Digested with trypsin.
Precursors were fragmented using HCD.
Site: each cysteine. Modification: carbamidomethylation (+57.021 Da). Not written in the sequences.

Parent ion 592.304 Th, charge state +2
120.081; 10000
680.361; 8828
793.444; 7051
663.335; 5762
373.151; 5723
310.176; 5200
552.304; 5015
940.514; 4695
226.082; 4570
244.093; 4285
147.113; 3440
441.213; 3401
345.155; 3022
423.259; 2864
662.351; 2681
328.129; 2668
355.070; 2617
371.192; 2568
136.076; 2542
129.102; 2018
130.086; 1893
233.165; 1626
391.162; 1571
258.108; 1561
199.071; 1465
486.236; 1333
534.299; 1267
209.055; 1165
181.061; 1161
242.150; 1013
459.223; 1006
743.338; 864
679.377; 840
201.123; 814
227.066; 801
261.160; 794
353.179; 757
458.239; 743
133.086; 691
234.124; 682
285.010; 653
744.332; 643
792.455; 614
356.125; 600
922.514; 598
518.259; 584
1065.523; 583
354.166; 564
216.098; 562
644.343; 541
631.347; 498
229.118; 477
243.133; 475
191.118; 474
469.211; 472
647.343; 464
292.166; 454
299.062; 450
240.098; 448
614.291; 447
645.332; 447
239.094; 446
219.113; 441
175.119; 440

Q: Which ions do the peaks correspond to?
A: 120.08 -> imm. F, 129.10 -> y1-H2O, 130.09 -> y1-NH3, 136.08 -> imm. Y, 147.11 -> y1, 216.10 -> a2, 226.08 -> b2-H2O, 227.07 -> b2-NH3, 233.17 -> internal-FL-CO, 242.15 -> internal-LQ, 243.13 -> internal-Q[Deamidated]L, 244.09 -> b2, 258.11 -> internal-QQ[Deamidated], 261.16 -> internal-FL, 292.17 -> y2-H2O, 310.18 -> y2, 371.19 -> internal-LQQ[Deamidated], 373.15 -> b3-H2O, 391.16 -> b3, 423.26 -> y3, 486.24 -> b4-H2O, 518.26 -> internal-FLQQ[Deamidated], 552.30 -> y4, 614.29 -> b5-H2O, 663.34 -> y5-NH3, 680.36 -> y5, 743.34 -> b6-H2O, 793.44 -> y6, 940.51 -> y7

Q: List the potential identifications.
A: ENFLQQ[Deamidated]LYK
Match probability: 0.99